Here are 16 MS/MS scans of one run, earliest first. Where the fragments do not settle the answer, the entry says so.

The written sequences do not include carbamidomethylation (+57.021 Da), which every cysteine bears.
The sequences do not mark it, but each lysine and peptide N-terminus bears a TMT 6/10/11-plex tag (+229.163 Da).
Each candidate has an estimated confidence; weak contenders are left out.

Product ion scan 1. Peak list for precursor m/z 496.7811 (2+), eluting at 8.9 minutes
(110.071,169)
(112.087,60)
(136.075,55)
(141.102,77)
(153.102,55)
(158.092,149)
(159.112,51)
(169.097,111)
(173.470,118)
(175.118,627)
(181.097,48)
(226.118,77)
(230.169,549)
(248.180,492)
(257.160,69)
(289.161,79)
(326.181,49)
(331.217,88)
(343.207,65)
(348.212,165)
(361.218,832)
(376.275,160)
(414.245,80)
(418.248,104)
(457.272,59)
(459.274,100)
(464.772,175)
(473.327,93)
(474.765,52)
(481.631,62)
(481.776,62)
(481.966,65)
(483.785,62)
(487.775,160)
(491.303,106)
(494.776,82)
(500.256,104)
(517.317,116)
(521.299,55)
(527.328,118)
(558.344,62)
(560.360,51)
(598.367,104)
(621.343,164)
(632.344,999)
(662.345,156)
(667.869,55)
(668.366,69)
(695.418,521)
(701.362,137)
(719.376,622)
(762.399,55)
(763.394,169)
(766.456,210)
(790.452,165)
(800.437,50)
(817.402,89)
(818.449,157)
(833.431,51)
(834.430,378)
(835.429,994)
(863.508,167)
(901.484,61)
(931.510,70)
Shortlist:
* TSVDSVR | 99%
Formula: C38[13C]4H74N11[15N]O15
Error: -2.5 ppm
Intensity explained: 45%
Protein: High-temperature-induced dauer-formation protein (CTHT_0028520, G0S7R2)
Observed mass: 991.548 Da
Peaks accounted for:
112.087	immonium R-NH3
158.092	y1-NH3
175.118	y1
230.169	tag ion
257.160	y2-NH3
331.217	b1
343.207	y3-H2O
361.218	y3
418.248	b2
487.775	precursor-H2O++
517.317	b3
632.344	b4
662.345	y6
701.362	b5-H2O
719.376	b5
790.452	a6
800.437	b6-H2O
818.449	b6

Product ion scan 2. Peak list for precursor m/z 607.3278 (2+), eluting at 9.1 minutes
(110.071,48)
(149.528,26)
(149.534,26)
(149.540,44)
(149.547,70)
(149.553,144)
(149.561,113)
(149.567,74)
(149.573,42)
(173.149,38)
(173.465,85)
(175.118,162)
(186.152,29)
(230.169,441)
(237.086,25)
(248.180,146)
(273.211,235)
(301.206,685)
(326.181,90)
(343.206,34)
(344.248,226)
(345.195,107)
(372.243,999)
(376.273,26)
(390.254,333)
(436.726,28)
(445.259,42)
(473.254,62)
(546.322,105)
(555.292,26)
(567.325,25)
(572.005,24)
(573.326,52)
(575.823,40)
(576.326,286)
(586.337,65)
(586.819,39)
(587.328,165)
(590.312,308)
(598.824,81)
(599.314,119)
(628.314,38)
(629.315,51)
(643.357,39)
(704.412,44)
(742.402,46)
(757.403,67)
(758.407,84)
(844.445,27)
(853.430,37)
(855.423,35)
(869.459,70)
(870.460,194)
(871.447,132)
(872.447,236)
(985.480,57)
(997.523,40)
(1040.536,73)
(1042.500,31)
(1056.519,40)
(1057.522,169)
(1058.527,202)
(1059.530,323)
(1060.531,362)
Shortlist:
* DQLGNNPAR | 90%
Formula: C47[13C]4H85N16[15N]O17
Error: -0.3 ppm
Intensity explained: 17%
Protein: non-specific serine/threonine protein kinase (CTHT_0073340, G0SHT9)
Observed mass: 1212.641 Da
Peaks accounted for:
175.118	y1
230.169	tag ion
326.181	y3-NH3
343.206	y3
345.195	b1
445.259	a2
473.254	b2
586.337	b3
628.314	y6
643.357	b4
757.403	b5
853.430	b6-H2O
869.459	y8
871.447	b6

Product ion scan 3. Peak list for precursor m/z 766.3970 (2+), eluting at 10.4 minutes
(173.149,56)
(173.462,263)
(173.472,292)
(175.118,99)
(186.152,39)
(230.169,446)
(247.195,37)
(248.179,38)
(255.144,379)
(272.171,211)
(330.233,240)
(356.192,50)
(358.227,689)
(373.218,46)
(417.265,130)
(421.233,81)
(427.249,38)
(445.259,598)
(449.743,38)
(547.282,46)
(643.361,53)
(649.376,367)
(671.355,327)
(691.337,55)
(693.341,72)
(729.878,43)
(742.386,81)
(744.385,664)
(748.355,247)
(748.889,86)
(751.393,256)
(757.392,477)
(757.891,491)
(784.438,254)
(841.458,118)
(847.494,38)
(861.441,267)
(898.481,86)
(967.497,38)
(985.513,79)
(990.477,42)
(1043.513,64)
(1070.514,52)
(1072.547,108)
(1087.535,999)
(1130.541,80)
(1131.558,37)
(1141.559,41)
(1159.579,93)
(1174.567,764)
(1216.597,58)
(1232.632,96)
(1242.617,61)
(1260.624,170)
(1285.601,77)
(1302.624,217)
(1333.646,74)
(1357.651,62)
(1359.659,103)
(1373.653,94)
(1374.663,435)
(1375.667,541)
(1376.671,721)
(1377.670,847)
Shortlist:
* QSPELGGSSSTPR | 99%
Formula: C60[13C]4H107N18[15N]O24
Error: -3.0 ppm
Intensity explained: 57%
Protein: Oxidation resistance protein 1 (CTHT_0048460, G0SB07)
Observed mass: 1530.779 Da
Peaks accounted for:
175.118	y1
230.169	tag ion
255.144	y2-NH3
272.171	y2
330.233	a1
356.192	y3-NH3
358.227	b1
373.218	y3
417.265	a2
427.249	b2-H2O
445.259	b2
547.282	y5
643.361	a4
671.355	b4
691.337	y7
748.355	y8
757.392	precursor-H2O++
757.891	precursor-NH3++
784.438	b5
841.458	b6
861.441	y9
898.481	b7
967.497	b8-H2O
985.513	b8
990.477	y10
1070.514	y11-NH3
1072.547	b9
1087.535	y11
1141.559	b10-H2O
1159.579	b10
1174.567	y12
1232.632	a11
1242.617	b11-H2O
1260.624	b11

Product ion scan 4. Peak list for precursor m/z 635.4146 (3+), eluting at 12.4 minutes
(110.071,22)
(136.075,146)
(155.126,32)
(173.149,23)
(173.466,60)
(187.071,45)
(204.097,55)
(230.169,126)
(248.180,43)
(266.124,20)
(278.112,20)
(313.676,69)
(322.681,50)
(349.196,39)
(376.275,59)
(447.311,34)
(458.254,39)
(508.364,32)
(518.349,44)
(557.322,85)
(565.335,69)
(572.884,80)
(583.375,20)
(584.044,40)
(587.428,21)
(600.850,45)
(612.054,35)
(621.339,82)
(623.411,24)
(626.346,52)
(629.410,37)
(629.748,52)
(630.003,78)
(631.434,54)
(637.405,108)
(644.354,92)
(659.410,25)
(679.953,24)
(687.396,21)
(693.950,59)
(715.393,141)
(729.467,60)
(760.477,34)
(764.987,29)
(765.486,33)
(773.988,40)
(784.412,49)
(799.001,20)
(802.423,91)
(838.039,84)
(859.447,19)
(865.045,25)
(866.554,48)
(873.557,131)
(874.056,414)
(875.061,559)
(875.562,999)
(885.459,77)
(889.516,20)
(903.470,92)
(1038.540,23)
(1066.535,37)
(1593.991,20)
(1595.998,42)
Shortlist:
* KKAEELAAK | 90%
Formula: C75[13C]16H158N16[15N]4O22
Error: -3.0 ppm
Intensity explained: 18%
Protein: RRM domain-containing protein (CTHT_0071590, G0SFP4)
Observed mass: 1903.222 Da
Peaks accounted for:
230.169	tag ion
376.275	y1
447.311	y2
508.364	b3++
518.349	y3
572.884	b4++
587.428	b1
629.410	precursor-H2O+++
629.748	precursor-H2O+++ isotope
631.434	y4
637.405	b5++
659.410	y8++
693.950	b6++
729.467	b7++
760.477	y5
764.987	b8++
765.486	b8++ isotope
889.516	y6
Likely interfering peptide: GGNVSASTYNA (2+, m/z 635.32): y2 204.097, b3 458.254, b4 557.322, b5 644.354, b6 715.393, b7 802.423, b8 903.470, b9 1066.535

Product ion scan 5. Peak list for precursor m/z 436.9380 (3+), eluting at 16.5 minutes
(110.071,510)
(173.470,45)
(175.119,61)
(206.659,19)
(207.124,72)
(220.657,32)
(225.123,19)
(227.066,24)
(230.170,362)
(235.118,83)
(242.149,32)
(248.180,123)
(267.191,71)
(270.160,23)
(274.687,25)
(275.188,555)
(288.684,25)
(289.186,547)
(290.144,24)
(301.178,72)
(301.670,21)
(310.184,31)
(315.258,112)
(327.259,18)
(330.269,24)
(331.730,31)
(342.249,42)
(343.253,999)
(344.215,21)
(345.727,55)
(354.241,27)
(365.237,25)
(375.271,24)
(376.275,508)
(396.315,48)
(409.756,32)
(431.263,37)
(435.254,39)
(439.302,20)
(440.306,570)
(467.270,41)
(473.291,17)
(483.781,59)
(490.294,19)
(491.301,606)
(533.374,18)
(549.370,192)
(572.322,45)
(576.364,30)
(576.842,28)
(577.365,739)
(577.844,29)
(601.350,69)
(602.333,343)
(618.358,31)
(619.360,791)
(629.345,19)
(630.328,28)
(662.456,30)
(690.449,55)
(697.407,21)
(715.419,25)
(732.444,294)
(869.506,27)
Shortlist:
* LPHLQDK | 99%
Formula: C54[13C]8H103N13[15N]2O15
Error: -3.5 ppm
Intensity explained: 82%
Protein: Glutamate--tRNA ligase, mitochondrial (CTHT_0026980, G0S6V2)
Observed mass: 1307.792 Da
Peaks accounted for:
110.071	immonium H
207.124	int PH-CO
230.170	tag ion
235.118	int PH
242.149	int LQ
289.186	b3++
301.178	y3-H2O++
301.670	y3-NH3++
310.184	y3++
315.258	a1
343.253	b1
345.727	b4++
376.275	y1
409.756	b5++
431.263	precursor-NH3+++
435.254	y5++
440.306	b2
467.270	b6++
473.291	y2-H2O
483.781	y6++
491.301	y2
549.370	a3
577.365	b3
601.350	y3-H2O
602.333	y3-NH3
619.360	y3
662.456	a4
690.449	b4
715.419	y4-NH3
732.444	y4
869.506	y5

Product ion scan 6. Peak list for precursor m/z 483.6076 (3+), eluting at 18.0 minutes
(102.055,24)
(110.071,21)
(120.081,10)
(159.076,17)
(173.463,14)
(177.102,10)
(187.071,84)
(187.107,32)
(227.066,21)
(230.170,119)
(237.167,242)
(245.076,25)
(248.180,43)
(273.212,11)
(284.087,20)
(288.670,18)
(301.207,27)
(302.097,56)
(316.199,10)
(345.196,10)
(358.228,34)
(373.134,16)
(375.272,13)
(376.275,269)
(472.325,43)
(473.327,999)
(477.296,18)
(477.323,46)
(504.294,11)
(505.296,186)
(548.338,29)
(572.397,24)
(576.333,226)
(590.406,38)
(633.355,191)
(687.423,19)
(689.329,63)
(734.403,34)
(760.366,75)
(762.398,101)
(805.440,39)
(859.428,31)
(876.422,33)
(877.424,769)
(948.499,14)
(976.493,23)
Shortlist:
* AGFAGEDVPK | 99%
Formula: C60[13C]8H107N13[15N]2O19
Error: -4.6 ppm
Intensity explained: 87%
Protein: Centractin (CTHT_0062690, G0SE70)
Observed mass: 1447.801 Da
Peaks accounted for:
102.055	immonium E
120.081	immonium F
159.076	int GE-CO
187.071	int GE
227.066	int ED-H2O
230.170	tag ion
237.167	y2++
245.076	int ED
273.212	a1
284.087	int GED-H2O
301.207	b1
302.097	int GED
358.228	b2
373.134	int AGED
376.275	y1
473.327	y2
477.296	a3
505.296	b3
548.338	a4
572.397	y3
576.333	b4
633.355	b5
687.423	y4
734.403	a6
762.398	b6
877.424	b7
948.499	a8
976.493	b8

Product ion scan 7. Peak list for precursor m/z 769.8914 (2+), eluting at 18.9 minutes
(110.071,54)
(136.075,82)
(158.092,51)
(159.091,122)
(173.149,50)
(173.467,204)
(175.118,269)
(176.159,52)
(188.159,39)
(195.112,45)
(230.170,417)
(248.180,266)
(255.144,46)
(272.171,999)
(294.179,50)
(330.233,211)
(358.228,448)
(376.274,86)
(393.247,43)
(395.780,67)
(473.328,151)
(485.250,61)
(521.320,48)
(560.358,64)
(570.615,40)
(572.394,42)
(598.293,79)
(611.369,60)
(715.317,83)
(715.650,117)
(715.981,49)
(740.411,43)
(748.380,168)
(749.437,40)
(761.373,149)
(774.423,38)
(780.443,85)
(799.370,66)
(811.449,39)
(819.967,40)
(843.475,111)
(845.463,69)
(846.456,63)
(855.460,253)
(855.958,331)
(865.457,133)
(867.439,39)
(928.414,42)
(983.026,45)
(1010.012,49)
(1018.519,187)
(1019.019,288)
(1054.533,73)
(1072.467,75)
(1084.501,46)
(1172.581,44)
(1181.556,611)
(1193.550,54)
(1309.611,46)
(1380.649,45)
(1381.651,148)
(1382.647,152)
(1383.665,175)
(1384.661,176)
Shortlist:
* QPGVEANEYFR | 99%
Formula: C66[13C]4H104N17[15N]O21
Error: -3.0 ppm
Intensity explained: 32%
Protein: LCCL domain-containing protein (CTHT_0066660, G0SGK5)
Observed mass: 1537.768 Da
Peaks accounted for:
136.075	immonium Y
158.092	y1-NH3
175.118	y1
230.170	tag ion
330.233	a1
358.228	b1
485.250	y3
611.369	b4
740.411	b5
761.373	precursor-NH3++
799.370	y6
811.449	b6
928.414	y7
1054.533	b8
1084.501	y9
1181.556	y10

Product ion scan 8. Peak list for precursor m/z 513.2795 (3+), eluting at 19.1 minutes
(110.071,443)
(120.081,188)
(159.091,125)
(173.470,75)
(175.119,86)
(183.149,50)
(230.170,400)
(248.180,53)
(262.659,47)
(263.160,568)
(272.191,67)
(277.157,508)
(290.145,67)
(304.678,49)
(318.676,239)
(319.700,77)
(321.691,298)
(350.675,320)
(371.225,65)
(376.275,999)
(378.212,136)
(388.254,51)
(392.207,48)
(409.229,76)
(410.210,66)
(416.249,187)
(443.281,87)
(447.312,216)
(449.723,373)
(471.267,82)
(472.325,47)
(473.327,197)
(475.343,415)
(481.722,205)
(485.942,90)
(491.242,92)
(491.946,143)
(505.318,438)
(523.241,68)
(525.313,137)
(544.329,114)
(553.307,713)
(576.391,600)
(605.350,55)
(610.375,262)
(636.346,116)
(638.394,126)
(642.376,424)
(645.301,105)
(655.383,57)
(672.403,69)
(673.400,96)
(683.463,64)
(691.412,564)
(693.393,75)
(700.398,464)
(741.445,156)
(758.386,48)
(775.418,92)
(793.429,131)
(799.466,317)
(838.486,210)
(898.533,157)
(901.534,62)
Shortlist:
* WHM[Oxidation]FDTVK | 99%
Formula: C66[13C]8H110N14[15N]2O17S
Error: +0.1 ppm
Intensity explained: 50%
Protein: Succinate dehydrogenase [ubiquinone] flavoprotein subunit, mitochondrial (CTHT_0057970, G0SCP6)
Observed mass: 1536.817 Da
Peaks accounted for:
110.071	immonium H
120.081	immonium F
159.091	immonium W
230.170	tag ion
277.157	b2++
350.675	b3++
376.275	y1
388.254	a1
416.249	b1
475.343	y2
481.722	b5++
491.946	precursor-CH4SO+++
523.241	b6-H2O++
525.313	a2
553.307	b2
576.391	y3
636.346	b3-CH4SO
673.400	y4-H2O
691.412	y4
838.486	y5
Likely interfering peptide: NVAWVVHEK (3+, m/z 513.97): b2 443.281, y2 505.318, y3 642.376, b4 700.398, y4 741.445, b5 799.466, b6 898.533

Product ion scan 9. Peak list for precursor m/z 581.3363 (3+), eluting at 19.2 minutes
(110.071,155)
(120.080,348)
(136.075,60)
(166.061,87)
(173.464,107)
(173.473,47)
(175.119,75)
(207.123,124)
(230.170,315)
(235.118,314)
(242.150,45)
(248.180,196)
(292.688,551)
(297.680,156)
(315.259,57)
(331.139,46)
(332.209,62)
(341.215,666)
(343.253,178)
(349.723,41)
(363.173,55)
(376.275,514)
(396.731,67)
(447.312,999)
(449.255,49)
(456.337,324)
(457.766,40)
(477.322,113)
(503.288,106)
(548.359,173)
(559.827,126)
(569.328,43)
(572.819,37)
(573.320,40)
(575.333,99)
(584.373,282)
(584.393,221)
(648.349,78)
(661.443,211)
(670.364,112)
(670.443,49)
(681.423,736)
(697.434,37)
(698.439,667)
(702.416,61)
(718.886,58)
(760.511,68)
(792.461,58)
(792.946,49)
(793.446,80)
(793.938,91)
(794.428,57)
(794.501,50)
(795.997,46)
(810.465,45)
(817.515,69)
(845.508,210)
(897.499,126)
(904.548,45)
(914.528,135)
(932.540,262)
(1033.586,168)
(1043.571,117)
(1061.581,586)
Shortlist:
* LIQNFSEPHAK | 99%
Formula: C74[13C]8H130N18[15N]2O21
Error: -3.3 ppm
Intensity explained: 78%
Protein: UDENN domain-containing protein (CTHT_0070120, G0SHI3)
Observed mass: 1740.987 Da
Peaks accounted for:
110.071	immonium H
120.080	immonium F
207.123	int PH-CO
230.170	tag ion
235.118	int PH
242.150	int IQ
292.688	y3++
315.259	a1
341.215	y4++
343.253	b1
376.275	y1
396.731	y5-H2O++
447.312	y2
449.255	y6++
456.337	b2
575.333	precursor-H2O+++
584.373	y3
584.393	b3
648.349	b9++
670.443	a4
681.423	y4
698.439	b4
792.461	y5-H2O
793.446	y5-NH3
810.465	y5
817.515	a5
845.508	b5
897.499	y6
904.548	a6
914.528	b6-H2O
932.540	b6
1033.586	a7
1043.571	b7-H2O
1061.581	b7

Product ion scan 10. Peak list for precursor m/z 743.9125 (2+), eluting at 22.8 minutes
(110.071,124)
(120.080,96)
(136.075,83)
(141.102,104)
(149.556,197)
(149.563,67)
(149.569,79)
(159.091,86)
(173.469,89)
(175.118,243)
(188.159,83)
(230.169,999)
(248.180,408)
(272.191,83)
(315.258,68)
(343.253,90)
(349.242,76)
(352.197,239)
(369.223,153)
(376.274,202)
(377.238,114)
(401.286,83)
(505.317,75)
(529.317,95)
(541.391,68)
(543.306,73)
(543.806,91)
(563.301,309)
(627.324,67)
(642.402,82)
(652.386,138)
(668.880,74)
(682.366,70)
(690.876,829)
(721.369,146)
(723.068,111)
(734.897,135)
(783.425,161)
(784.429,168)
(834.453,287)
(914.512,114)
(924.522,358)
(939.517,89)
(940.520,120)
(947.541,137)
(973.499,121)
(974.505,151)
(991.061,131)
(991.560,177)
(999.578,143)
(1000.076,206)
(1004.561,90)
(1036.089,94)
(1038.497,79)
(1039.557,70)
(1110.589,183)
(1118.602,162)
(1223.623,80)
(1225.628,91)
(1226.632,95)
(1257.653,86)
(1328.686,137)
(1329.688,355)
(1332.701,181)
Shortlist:
* FADSALIGNPPR | 99%
Formula: C64[13C]4H108N17[15N]O19
Error: -2.6 ppm
Intensity explained: 36%
Protein: Dipeptidase (CTHT_0029230, G0S835)
Observed mass: 1485.810 Da
Peaks accounted for:
120.080	immonium F
175.118	y1
230.169	tag ion
349.242	a1
352.197	y3-NH3
369.223	y3
377.238	b1
563.301	b3
721.369	b5
834.453	b6
924.522	y9
947.541	b7
1004.561	b8
1039.557	y10
1110.589	y11
1118.602	b9

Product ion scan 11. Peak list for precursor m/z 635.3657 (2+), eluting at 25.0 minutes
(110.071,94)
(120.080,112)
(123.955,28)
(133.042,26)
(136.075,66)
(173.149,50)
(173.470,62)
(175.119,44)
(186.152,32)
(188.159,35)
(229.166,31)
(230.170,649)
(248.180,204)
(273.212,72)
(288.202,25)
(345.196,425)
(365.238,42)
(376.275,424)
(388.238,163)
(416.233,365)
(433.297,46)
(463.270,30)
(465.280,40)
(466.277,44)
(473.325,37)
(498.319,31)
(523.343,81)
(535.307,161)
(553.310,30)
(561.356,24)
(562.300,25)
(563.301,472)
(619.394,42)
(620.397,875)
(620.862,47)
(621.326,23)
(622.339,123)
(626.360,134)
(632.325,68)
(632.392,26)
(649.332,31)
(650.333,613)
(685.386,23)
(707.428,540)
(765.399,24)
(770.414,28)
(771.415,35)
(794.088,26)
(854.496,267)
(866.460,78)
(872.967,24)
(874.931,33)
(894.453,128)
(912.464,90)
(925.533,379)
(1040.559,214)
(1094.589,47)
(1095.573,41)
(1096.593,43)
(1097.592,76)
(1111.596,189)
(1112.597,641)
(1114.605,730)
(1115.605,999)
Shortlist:
* DAFSPFK | 99%
Formula: C55[13C]8H94N10[15N]2O15
Error: -0.2 ppm
Intensity explained: 57%
Protein: Vacuolar protein sorting/targeting protein 10 (CTHT_0009300, G0S0A2)
Observed mass: 1268.717 Da
Peaks accounted for:
120.080	immonium F
230.170	tag ion
345.196	b1
376.275	y1
388.238	a2
416.233	b2
463.270	y6++
523.343	y2
535.307	a3
563.301	b3
620.397	y3
622.339	a4
626.360	precursor-H2O++
632.325	b4-H2O
650.333	b4
707.428	y4
854.496	y5
866.460	a6
894.453	b6
925.533	y6

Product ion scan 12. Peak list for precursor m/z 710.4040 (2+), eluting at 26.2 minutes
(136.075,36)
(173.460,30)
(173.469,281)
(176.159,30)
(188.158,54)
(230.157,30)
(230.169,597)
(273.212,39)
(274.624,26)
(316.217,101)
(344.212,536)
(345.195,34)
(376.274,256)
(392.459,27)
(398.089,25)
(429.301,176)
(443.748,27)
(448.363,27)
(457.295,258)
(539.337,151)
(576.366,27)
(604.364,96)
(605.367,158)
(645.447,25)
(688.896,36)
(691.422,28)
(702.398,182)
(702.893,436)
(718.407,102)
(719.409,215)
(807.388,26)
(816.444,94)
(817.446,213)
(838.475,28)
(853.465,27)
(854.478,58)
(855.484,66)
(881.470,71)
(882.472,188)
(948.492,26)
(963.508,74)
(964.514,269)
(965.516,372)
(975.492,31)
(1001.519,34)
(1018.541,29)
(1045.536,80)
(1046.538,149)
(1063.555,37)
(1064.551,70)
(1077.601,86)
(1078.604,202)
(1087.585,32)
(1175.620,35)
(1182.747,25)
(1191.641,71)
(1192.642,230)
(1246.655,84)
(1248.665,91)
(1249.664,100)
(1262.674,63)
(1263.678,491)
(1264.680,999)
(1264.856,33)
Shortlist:
* NIFNYYK | 99%
Formula: C63[13C]8H104N12[15N]2O16
Error: -2.1 ppm
Intensity explained: 32%
Protein: Transaldolase (CTHT_0013420, G0S1F6)
Observed mass: 1418.793 Da
Peaks accounted for:
136.075	immonium Y
230.169	tag ion
316.217	a1
344.212	b1
376.274	y1
429.301	a2
457.295	b2
539.337	y2
576.366	a3
604.364	b3
702.398	y3
718.407	b4
816.444	y4
881.470	b5
963.508	y5

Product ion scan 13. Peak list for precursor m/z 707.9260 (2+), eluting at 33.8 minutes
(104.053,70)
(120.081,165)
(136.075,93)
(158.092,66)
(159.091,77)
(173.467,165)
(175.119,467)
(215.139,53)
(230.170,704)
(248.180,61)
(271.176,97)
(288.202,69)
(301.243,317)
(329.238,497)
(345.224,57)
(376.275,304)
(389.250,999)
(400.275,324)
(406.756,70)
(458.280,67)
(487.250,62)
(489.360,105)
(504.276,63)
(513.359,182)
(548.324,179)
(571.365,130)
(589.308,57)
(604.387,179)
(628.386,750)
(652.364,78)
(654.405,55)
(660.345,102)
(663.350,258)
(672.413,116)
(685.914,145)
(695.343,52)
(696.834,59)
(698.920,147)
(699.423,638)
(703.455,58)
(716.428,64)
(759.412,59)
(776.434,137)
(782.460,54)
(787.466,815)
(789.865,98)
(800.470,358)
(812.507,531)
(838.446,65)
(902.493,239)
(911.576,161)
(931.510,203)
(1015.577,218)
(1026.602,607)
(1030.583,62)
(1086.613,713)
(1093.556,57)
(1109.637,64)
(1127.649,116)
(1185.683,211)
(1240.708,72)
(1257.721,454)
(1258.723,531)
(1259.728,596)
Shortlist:
* VALDALVDTLR | 99%
Formula: C60[13C]4H112N15[15N]O19
Error: -1.4 ppm
Intensity explained: 61%
Protein: SEC7 domain-containing protein (CTHT_0032010, G0S4X5)
Observed mass: 1413.837 Da
Peaks accounted for:
158.092	y1-NH3
175.119	y1
215.139	int TL
230.170	tag ion
271.176	y2-NH3
288.202	y2
301.243	a1
329.238	b1
389.250	y3
400.275	b2
487.250	y4-NH3
504.276	y4
513.359	b3
628.386	b4
698.920	precursor-H2O++
699.423	b5
716.428	y6
787.466	y7
812.507	b6
902.493	y8
911.576	b7
1015.577	y9
1026.602	b8
1086.613	y10
1109.637	b9-H2O
1127.649	b9

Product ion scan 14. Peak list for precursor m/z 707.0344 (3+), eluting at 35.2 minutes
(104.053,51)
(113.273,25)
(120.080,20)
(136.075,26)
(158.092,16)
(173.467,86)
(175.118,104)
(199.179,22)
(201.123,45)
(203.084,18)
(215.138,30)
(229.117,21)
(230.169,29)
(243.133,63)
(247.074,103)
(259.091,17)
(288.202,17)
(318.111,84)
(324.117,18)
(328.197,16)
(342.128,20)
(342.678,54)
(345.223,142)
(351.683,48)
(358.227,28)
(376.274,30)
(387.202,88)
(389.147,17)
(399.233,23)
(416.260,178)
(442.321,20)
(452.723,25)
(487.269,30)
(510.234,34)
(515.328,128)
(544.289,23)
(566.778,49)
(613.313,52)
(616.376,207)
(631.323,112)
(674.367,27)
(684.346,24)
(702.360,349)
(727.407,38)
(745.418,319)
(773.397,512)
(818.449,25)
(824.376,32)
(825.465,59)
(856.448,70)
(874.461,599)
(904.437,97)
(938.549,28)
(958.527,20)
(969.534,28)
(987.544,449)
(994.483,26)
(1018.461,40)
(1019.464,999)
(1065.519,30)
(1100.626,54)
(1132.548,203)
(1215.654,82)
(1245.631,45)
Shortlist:
* QEGSAAMDILEETVAGLR | 99%
Formula: C86[13C]4H152N23[15N]O32S
Error: -0.8 ppm
Intensity explained: 87%
Protein: Chromatin modification-related protein EAF3 (CTHT_0015930, G0S244)
Observed mass: 2118.081 Da
Peaks accounted for:
104.053	immonium M
158.092	y1-NH3
175.118	y1
201.123	int TV
203.084	int AM
215.138	int LE-CO
229.117	int DI
230.169	tag ion
243.133	int LE
247.074	int MD
259.091	int EE
288.202	y2
318.111	int AMD
328.197	y3-NH3
345.223	y3
358.227	b1
389.147	int AAMD
399.233	y4-NH3
416.260	y4
487.269	b2
515.328	y5
544.289	b3
613.313	b4-H2O
616.376	y6
631.323	b4
674.367	a5
684.346	b5-H2O
702.360	b5
727.407	y7-H2O
745.418	y7
773.397	b6
856.448	y8-H2O
874.461	y8
904.437	b7
969.534	y9-H2O
987.544	y9
1019.464	b8
1100.626	y10
1132.548	b9
1215.654	y11
1245.631	b10

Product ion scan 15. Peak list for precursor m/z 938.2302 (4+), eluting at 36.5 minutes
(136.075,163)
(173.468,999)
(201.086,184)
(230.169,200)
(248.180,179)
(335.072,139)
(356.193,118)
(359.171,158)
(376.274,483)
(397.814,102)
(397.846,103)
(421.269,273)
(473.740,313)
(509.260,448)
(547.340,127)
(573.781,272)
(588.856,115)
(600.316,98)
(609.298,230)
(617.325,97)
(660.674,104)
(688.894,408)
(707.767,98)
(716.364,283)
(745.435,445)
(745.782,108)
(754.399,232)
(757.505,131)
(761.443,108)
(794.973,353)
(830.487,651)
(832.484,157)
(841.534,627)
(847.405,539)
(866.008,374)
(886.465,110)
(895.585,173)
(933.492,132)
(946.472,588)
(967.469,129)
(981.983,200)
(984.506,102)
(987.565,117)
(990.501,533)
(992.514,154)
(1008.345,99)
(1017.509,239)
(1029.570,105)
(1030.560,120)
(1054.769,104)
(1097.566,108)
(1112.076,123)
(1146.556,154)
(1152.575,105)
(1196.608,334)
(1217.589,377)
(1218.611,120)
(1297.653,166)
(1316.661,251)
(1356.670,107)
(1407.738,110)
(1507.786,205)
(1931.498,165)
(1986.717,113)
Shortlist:
* EIEDMVAEAVQINVPFNNPITGFCAFTHK | 99%
Formula: C163[13C]8H263N39[15N]2O49S2
Error: -2.2 ppm
Intensity explained: 38%
Protein: homocitrate synthase (CTHT_0044760, G0S969)
Observed mass: 3748.892 Da
Peaks accounted for:
230.169	tag ion
356.193	int QIN
359.171	int PFN
376.274	y1
660.674	y15+++
716.364	b4
754.399	y11++
761.443	y4
832.484	y5
847.405	b5
946.472	b6
981.983	y15-NH3++
990.501	y15++
992.514	y6
1017.509	b7
1146.556	b8
1196.608	y8
1217.589	b9
1297.653	y9
1316.661	b10
1507.786	y11

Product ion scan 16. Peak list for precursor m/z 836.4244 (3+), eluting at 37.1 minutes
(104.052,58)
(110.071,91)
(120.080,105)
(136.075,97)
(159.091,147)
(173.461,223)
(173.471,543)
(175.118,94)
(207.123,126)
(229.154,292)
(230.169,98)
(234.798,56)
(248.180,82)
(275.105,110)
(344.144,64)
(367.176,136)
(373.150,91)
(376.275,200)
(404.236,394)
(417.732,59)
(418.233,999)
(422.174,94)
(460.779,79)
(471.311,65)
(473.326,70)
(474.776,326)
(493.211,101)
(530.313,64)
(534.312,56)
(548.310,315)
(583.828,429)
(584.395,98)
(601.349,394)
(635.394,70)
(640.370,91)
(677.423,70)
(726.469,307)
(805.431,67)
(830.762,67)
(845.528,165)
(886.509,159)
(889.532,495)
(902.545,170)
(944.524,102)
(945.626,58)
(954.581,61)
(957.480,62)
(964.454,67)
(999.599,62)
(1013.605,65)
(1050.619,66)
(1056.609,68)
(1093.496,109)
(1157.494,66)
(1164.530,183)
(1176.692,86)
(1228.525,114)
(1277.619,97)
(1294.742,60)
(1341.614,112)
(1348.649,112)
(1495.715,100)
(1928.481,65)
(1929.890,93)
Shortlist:
* ATQAPHLFAIAEEAFM[Oxidation]DMLR | 45%
* ATQAPHLFAIAEEAFMDM[Oxidation]LR | 45%
Positional isomers that this scan does not fully resolve.
Protein: Putative myosin MYO2 protein (CTHT_0028070, G0S7G6)
Observed mass: 2506.251 Da
Peaks accounted for (first sequence):
104.052	immonium M
110.071	immonium H
120.080	immonium F
175.118	y1
230.169	tag ion
418.233	b6++
474.776	b7++
530.313	b3
548.310	b8++
583.828	b9++
601.349	b4
640.370	b10++
964.454	y8-CH4SO
1093.496	y9-CH4SO
1157.494	y9
1164.530	y10-CH4SO
1228.525	y10
1277.619	y11-CH4SO
1341.614	y11
1348.649	y12-CH4SO
1495.715	y13-CH4SO

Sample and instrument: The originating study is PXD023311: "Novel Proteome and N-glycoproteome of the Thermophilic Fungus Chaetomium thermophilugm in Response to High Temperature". This sample is of Thermochaetoides thermophila origin. Sample details: strain: CGMCC 3.17990; material: mycelium; medium: CCM medium; time: 3 days growth; temperature: 30, 50 and 55 °C mixed in one TMT set; fraction: 12. Proteolysis was carried out with trypsin. Fragment spectra were generated by HCD and measured on Q Exactive Plus.